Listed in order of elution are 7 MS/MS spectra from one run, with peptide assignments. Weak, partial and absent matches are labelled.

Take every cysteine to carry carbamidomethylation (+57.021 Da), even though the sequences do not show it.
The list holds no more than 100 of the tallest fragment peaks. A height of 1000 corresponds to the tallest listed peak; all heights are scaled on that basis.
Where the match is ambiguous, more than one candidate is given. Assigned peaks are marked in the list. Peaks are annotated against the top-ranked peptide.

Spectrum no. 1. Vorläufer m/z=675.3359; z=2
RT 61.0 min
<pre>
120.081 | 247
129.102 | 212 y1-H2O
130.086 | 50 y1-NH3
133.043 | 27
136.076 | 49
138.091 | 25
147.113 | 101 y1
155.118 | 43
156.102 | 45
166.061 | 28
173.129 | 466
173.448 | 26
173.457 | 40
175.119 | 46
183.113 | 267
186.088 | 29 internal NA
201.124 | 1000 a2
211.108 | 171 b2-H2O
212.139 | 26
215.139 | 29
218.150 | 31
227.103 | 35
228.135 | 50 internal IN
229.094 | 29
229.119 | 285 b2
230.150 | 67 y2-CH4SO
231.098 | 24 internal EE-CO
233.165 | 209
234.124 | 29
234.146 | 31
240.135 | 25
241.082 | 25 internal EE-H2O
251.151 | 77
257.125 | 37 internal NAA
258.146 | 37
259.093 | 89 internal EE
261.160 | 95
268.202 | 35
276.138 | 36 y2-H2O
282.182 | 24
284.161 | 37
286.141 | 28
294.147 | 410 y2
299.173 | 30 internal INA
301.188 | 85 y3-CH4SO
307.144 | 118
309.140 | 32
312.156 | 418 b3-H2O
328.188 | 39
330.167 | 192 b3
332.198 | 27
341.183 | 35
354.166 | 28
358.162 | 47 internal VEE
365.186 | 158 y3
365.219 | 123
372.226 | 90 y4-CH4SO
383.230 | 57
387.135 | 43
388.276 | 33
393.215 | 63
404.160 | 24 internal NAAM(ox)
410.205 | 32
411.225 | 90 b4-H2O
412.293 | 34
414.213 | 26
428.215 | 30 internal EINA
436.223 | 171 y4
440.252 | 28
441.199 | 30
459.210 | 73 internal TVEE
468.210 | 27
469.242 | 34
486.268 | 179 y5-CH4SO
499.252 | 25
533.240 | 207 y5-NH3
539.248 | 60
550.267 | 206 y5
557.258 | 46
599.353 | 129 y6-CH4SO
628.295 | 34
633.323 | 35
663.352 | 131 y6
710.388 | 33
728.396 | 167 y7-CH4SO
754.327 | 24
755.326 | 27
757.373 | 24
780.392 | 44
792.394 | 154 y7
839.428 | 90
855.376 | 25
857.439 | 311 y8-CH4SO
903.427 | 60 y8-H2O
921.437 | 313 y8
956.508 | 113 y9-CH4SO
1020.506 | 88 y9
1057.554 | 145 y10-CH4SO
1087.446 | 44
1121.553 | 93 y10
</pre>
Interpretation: EVTVEEINAAM(ox)K
Match probability: 99%
Chemical formula: C56H96N14O22S; Taxon: Fusobacterium nucleatum

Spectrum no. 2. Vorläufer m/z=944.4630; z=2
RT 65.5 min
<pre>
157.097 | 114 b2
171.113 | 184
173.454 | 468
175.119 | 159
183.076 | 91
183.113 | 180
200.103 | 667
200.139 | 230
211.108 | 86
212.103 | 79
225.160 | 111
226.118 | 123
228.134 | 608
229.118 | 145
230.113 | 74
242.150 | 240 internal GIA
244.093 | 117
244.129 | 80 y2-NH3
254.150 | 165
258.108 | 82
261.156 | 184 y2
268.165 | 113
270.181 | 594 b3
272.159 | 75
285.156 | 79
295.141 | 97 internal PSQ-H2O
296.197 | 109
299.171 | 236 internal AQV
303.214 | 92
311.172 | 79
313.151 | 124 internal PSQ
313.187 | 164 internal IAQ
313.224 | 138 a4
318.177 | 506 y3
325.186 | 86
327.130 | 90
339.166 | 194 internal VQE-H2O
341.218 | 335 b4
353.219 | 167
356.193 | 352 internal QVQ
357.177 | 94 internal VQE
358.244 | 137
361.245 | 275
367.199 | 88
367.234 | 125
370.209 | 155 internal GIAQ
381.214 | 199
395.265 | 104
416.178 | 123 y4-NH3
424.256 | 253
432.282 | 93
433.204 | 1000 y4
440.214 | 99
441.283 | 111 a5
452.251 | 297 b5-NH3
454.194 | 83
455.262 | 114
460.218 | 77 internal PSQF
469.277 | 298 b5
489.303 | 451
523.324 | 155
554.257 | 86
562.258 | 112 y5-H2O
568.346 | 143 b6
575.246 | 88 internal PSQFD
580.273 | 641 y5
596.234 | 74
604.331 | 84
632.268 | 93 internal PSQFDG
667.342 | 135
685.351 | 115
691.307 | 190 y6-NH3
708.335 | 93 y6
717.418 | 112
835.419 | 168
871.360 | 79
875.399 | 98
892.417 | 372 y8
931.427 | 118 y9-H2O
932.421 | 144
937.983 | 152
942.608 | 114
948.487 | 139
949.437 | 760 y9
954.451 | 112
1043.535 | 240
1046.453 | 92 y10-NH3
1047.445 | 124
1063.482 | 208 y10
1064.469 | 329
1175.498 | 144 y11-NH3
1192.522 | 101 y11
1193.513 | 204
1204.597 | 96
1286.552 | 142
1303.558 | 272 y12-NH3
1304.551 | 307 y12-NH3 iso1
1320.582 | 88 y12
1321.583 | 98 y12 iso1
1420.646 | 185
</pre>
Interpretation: VGIAQVQENGPSQFDGNK
Match probability: 99%
Chemical formula: C80H126N24O29; Taxon: Fusobacterium nucleatum

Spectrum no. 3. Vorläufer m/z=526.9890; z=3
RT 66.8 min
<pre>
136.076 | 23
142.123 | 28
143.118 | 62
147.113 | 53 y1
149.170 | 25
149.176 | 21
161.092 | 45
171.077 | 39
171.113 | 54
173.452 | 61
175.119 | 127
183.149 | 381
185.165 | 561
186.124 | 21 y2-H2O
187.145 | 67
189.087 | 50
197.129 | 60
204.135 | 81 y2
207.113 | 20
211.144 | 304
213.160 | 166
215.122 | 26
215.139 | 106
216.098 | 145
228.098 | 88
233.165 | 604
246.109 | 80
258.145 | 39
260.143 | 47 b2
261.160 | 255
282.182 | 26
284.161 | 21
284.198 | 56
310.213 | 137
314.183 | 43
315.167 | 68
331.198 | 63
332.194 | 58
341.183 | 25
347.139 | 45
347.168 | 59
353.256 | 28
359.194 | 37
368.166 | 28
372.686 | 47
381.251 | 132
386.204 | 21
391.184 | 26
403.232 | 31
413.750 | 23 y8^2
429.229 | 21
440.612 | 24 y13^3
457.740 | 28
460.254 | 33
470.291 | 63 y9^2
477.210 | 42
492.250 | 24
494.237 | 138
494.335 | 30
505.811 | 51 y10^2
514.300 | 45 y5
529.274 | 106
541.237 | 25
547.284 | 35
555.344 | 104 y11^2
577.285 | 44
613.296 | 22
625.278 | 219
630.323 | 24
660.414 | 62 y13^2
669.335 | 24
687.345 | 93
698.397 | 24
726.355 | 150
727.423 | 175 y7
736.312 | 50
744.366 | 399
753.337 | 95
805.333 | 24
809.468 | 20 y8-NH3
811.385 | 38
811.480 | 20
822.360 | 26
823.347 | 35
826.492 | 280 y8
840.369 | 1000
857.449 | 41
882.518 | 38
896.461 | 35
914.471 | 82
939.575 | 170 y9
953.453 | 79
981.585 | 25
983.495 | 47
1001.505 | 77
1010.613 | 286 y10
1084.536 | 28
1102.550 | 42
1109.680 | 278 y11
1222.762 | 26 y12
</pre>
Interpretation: MKPIVAIVGRPNVGK
Match probability: 99%
Chemical formula: C71H127N21O17S; Taxon: Fusobacterium nucleatum

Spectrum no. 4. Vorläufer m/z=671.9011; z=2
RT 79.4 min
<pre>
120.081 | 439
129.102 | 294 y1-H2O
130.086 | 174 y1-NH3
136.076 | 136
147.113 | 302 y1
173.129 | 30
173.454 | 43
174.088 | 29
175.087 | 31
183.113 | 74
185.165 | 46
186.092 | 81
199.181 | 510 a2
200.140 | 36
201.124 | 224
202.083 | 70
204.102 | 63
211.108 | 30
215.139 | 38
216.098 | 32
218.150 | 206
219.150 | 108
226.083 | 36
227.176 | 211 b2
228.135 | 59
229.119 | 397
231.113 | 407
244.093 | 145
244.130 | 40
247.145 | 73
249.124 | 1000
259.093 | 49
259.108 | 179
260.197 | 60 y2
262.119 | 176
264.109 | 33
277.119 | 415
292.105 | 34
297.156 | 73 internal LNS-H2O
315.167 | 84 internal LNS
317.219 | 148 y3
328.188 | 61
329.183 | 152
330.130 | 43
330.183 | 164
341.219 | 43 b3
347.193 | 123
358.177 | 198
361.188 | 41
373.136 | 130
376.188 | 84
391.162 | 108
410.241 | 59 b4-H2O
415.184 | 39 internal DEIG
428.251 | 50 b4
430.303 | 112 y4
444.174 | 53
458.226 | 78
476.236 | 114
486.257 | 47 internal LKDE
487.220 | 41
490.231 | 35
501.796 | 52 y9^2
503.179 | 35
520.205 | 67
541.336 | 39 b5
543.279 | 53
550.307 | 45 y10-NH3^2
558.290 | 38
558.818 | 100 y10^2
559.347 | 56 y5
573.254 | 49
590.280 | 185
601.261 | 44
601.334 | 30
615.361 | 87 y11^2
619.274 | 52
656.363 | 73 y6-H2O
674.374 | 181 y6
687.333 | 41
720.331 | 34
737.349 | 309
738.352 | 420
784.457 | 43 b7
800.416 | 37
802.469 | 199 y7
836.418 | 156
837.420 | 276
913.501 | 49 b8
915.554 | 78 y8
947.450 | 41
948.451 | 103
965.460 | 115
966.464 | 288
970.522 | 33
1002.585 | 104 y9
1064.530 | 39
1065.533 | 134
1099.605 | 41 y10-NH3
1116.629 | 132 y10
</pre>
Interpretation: LLNSLKDEIGLK
Match probability: 99%
Chemical formula: C60H107N15O19; Taxon: Fusobacterium nucleatum
Probably mixed in: EFVEVFNEEAK [z=2] - y2 at 218.150 | b2 at 277.119 | y3 at 347.193 | b3 at 376.188 | y4 at 476.236 | y5 at 590.280 | y6 at 737.349 | y7 at 836.418 | y8 at 965.460 | y9 at 1064.530

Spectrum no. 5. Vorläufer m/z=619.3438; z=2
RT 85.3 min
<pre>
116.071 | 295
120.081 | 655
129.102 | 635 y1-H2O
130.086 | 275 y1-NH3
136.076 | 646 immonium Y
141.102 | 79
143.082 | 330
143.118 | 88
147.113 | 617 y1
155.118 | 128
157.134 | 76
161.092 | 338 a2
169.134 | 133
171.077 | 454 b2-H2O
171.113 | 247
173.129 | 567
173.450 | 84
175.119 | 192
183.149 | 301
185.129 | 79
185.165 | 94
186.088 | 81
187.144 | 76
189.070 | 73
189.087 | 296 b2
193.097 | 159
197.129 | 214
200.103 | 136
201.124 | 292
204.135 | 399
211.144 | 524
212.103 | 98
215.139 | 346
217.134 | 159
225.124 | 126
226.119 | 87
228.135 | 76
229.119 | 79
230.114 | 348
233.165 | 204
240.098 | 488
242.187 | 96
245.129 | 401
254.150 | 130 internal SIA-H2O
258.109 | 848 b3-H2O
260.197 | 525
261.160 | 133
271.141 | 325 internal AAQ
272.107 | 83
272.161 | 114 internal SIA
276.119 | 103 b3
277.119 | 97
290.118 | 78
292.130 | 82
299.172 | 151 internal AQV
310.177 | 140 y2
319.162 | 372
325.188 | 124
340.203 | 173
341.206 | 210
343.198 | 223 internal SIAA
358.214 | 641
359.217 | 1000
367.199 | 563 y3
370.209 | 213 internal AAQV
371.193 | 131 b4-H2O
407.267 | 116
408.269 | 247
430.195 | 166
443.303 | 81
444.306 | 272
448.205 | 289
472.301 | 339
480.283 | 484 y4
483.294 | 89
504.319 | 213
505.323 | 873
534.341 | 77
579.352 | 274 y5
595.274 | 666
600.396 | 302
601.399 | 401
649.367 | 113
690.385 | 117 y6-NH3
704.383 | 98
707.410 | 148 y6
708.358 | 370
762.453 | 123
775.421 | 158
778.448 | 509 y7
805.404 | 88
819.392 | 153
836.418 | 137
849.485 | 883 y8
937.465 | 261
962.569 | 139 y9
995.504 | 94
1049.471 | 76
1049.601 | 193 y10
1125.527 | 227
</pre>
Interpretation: STSIAAQVLGYK
Match probability: 99%
Chemical formula: C55H92N14O18; Taxon: Fusobacterium nucleatum

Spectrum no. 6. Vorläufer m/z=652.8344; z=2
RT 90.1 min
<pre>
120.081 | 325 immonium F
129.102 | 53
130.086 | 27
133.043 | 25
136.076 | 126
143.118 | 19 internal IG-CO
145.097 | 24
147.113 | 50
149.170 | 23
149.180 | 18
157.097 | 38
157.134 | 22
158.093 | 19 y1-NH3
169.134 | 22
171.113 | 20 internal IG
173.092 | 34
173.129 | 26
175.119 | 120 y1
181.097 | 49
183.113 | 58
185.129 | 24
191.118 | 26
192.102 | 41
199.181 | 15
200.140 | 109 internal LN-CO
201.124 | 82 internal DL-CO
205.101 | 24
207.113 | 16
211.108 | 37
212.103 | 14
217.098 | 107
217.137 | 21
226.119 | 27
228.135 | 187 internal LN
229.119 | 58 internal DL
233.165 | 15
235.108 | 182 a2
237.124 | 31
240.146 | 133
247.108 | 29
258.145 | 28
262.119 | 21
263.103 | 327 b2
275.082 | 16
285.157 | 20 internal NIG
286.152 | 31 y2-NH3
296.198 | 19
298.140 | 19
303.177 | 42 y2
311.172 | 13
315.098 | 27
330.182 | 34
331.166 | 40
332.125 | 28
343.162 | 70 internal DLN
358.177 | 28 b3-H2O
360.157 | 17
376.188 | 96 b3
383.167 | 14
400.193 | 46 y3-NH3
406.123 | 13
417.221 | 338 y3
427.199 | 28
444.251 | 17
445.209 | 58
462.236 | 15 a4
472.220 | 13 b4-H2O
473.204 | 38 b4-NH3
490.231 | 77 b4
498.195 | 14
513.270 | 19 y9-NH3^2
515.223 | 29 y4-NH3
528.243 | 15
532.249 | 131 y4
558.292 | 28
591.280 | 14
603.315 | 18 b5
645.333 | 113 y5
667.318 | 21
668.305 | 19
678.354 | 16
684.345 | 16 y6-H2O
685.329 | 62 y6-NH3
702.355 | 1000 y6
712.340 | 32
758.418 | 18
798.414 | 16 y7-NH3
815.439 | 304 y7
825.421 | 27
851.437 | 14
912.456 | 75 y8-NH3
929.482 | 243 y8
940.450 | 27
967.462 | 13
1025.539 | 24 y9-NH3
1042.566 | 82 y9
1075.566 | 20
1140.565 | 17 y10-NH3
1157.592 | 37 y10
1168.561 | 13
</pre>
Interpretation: FDLNIGLDNQR
Match probability: 40%
Lower-ranked matches: FDLNLGLDNQR - 40%; FDLNIGIDNQR - 15%
These differ only by I and L, which have the same mass.

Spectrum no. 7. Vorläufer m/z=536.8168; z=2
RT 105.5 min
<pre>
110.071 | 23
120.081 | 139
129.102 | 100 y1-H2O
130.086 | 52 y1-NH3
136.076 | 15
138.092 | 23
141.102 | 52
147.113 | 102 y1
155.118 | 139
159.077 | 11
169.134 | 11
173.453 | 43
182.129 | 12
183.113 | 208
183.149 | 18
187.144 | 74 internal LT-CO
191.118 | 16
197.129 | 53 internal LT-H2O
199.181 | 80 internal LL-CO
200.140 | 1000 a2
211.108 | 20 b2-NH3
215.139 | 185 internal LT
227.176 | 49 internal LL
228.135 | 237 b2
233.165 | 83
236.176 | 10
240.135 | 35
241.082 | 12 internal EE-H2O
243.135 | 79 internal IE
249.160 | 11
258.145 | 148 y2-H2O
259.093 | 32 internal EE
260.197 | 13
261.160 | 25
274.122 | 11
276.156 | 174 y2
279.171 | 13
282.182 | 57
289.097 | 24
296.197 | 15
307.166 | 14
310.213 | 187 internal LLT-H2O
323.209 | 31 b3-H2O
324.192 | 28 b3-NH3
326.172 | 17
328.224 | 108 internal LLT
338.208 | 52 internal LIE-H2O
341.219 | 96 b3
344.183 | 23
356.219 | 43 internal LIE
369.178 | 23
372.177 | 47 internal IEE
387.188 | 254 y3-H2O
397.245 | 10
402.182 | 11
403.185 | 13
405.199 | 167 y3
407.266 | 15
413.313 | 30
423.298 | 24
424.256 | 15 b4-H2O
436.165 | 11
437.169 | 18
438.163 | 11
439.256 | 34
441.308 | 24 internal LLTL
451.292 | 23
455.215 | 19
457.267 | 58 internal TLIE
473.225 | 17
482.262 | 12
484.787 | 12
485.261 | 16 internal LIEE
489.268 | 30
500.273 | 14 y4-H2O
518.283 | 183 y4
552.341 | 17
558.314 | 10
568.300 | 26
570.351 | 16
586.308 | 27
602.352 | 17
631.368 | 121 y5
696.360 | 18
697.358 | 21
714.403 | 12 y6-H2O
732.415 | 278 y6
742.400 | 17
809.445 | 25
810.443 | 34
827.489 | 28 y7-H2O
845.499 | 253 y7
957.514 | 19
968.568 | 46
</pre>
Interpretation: NLLTLIEEK
Match probability: 98%
Chemical formula: C48H85N11O16; Taxon: Fusobacterium nucleatum

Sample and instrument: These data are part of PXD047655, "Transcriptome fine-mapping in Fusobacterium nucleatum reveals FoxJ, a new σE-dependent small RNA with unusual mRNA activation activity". Organism: Fusobacterium nucleatum subsp. nucleatum ATCC 23726. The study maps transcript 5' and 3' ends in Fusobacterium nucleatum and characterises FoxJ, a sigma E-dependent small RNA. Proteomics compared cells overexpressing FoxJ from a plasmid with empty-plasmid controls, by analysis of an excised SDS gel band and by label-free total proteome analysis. Experimental condition: strain: ATCC 23726; material: cells; genome: NZ_CP028109.1. Protease for the digest: trypsin. Which instrument and fragmentation? Orbitrap Fusion and HCD.